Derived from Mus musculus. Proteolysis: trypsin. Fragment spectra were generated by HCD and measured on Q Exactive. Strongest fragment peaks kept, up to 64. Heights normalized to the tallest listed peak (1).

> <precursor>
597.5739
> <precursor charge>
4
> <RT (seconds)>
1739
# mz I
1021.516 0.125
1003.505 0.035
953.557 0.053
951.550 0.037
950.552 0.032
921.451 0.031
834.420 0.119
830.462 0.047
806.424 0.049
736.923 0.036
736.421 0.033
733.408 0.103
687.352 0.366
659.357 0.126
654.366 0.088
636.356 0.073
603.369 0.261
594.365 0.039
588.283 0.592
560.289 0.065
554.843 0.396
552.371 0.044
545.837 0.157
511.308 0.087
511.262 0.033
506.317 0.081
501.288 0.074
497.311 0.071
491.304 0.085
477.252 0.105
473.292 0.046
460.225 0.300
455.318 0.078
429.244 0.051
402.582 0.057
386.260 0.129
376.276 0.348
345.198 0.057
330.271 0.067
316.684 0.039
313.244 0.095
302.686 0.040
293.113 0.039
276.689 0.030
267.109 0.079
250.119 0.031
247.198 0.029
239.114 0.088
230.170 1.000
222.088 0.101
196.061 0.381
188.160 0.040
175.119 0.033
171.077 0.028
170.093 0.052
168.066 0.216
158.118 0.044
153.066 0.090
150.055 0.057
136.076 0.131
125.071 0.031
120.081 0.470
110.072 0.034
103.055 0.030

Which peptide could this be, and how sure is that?
[TMT6plex]-DDQVFSM[Oxidation]NPPK[TMT6plex]YDK[TMT6plex], high

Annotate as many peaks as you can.
120.081 immonium F | 136.076 immonium Y | 230.170 whole tag | 345.198 b1 | 376.276 y1 | 402.582 y6^3 | 455.318 internal PK[TMT6plex] | 460.225 b2 | 473.292 y2-H2O | 491.304 y2 | 497.311 y4-H2O^2 | 506.317 y4^2 | 545.837 y5-H2O^2 | 552.371 internal PPK[TMT6plex] | 554.843 y5^2 | 560.289 a3 | 588.283 b3 | 594.365 y6-H2O^2 | 603.369 y6^2 | 636.356 y3-H2O | 654.366 y3 | 659.357 a4 | 687.352 b4 | 733.408 internal PK[TMT6plex]YD | 806.424 a5 | 830.462 internal PPK[TMT6plex]YD | 834.420 b5 | 921.451 b6

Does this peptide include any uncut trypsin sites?
1 altogether: after K11.

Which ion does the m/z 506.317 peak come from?
The peak at m/z 506.317 comes from y4^2, that is, the last 4 residues (KYDK), charge 2+.